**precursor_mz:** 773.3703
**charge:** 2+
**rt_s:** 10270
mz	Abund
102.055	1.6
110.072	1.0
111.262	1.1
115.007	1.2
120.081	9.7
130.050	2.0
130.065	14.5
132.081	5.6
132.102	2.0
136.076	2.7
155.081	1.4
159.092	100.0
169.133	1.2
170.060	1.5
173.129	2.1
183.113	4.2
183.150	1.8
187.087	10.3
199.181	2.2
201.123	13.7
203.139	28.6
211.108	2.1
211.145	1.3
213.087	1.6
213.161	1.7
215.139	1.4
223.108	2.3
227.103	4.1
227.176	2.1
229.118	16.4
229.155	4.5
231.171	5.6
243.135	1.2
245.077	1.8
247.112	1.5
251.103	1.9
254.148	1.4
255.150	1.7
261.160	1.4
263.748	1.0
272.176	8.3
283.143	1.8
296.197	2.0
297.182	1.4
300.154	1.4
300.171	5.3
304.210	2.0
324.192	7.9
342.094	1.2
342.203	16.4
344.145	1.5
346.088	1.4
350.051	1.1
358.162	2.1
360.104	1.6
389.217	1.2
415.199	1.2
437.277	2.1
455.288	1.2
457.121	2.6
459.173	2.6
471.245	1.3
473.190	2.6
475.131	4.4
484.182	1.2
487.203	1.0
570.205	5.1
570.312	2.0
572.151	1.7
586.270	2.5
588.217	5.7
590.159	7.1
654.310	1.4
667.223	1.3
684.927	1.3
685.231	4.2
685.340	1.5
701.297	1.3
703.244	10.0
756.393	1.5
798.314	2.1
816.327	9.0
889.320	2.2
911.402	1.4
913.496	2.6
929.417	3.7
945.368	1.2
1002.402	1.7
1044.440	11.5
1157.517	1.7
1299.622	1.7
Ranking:
#1 EVLLDEDDDLWIA, firm
Modifications: none | Molecular formula: C69H104N14O26 | Monoisotopic mass: 1544.7246 Da | Mass error: +0.9 ppm | Explained intensity: 60% | Cleavages seen: 8 of 12 | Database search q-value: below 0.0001 | Species: Homo sapiens | Order not shown by the fragments: E1-V2, E6-D8, I12-A13
Matched peaks:
mz,ion
159.092,imm W
203.139,y2
229.118,b2
342.203,b3
201.123,a2
1044.440,b9
272.176,int(LW-CO)
324.192,b3-H2O
300.171,int(LW)
475.131,int(DEDD)
929.417,b8
473.190,int(LDED)
459.173,int(DDDL)
199.181,int(LL-CO)
358.162,int(LDE)
227.176,int(LL)
211.108,b2-H2O
437.277,b4-H2O
570.312,b5
245.077,int(DE)
1157.517,b10
213.161,int(VL)
1299.622,y11-H2O
102.055,a1
360.104,int(DED)
344.145,int(DDL)
346.088,int(DDD)
911.402,b8-H2O
471.245,int(LLDE)
389.217,y3
342.094,int(DED-H2O)
455.288,b4
415.199,int(DLW)

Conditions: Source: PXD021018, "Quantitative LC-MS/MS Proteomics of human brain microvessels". Sample organism: Homo sapiens. Label-free quantitative proteomics of microvessels isolated from human brain samples to measure drug-metabolizing enzymes, transporters and other proteins for use in physiologically based pharmacokinetic models. The samples are individual donor brains. Sample details: material: brain microvessels; extract: tryptic peptides (FASP). Digestion of the proteins employed trypsin. Spectra from Q Exactive HF, fragmentation method HCD.